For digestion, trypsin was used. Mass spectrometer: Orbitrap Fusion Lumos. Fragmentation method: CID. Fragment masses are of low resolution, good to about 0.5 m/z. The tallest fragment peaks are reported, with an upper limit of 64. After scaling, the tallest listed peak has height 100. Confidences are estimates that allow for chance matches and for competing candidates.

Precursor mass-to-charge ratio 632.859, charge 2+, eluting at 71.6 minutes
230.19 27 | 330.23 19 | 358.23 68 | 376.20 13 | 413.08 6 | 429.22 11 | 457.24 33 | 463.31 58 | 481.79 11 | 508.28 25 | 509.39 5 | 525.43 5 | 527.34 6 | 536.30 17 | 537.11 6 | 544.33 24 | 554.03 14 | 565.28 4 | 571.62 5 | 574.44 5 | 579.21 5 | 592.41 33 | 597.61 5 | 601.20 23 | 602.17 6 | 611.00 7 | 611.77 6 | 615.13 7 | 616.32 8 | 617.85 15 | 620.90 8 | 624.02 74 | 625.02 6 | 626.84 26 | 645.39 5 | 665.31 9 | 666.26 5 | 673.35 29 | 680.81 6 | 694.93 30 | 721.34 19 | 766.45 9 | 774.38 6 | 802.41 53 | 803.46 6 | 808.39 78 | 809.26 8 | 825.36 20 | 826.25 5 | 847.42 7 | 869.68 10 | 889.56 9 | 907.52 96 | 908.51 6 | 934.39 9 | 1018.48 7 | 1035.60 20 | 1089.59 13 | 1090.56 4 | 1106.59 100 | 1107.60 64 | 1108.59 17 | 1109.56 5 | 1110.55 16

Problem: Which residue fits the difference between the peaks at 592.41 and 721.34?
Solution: The gap is 128.93, which matches glutamate (E), residue mass 129.04.

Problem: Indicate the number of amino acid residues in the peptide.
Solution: Its length is 7 residues.

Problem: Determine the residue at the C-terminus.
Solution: Lysine [K].

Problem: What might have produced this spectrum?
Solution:
1) [TMT6plex]-QVSEESK[TMT6plex] (0.99)

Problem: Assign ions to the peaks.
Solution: {"376.20": "y1", "463.31": "y2", "592.41": "y3", "721.34": "y4", "808.39": "y5", "907.52": "y6", "358.23": "b1", "457.24": "b2", "544.33": "b3", "673.35": "b4", "802.41": "b5", "527.34": "b3-NH3", "330.23": "a1", "429.22": "a2", "645.39": "a4", "774.38": "a5", "889.56": "b6 or y6-H2O", "624.02": "precursor-H2O^2", "803.46": "b5 M+1", "809.26": "y5 M+1", "908.51": "y6 M+1"}